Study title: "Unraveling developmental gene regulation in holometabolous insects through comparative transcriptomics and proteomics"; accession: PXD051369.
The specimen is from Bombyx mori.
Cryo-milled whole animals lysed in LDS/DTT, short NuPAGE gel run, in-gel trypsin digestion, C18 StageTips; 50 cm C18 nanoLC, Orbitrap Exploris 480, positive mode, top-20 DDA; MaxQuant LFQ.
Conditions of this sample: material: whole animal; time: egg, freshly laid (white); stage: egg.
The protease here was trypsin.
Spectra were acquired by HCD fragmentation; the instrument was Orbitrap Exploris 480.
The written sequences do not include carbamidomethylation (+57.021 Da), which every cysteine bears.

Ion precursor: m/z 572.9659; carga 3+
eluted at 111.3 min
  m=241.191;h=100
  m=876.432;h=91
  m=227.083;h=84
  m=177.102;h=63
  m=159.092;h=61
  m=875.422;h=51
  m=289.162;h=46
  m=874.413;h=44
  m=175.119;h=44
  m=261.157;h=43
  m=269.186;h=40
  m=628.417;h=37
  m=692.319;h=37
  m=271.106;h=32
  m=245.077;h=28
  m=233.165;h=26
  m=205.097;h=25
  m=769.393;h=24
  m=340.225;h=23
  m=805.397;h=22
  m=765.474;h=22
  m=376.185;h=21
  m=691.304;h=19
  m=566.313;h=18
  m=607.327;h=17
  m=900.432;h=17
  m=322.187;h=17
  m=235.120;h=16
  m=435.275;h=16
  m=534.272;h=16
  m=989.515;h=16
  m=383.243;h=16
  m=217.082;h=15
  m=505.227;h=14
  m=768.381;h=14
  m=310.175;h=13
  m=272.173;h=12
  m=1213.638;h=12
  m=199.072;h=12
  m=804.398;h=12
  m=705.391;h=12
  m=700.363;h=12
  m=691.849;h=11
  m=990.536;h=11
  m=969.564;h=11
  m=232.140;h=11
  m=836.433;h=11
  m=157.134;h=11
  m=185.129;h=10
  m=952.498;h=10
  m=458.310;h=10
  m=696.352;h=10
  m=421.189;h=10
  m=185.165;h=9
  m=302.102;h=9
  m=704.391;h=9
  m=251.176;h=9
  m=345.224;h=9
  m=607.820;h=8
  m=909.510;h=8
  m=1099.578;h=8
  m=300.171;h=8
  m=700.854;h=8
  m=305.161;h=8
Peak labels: {"y1": 175.119, "y2": 232.140, "y3": 345.224, "y4": 458.310, "y6": 628.417, "y7": 765.474, "y7 2+": 383.243, "y9": 969.564, "y11": 1213.638, "y11 2+": 607.327, "y12 2+": 700.363, "b2": 205.097, "y12-NH3 2+": 691.849, "b3-H2O": 300.171, "a2": 177.102, "imm(W)": 159.092}
Putative IDs: {"GFLWDEGFHGLLIGR": "almost certain, 99%"}
PTMs: none
Precursor mass error: -1.5 ppm
Explained intensity: 25%
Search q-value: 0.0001
Organism: Bombyx mori
Precursor neutral mass: 1715.876 Da
Residues the ladder does not order: G1-F2, D5-E6, G7-F8, G10-L11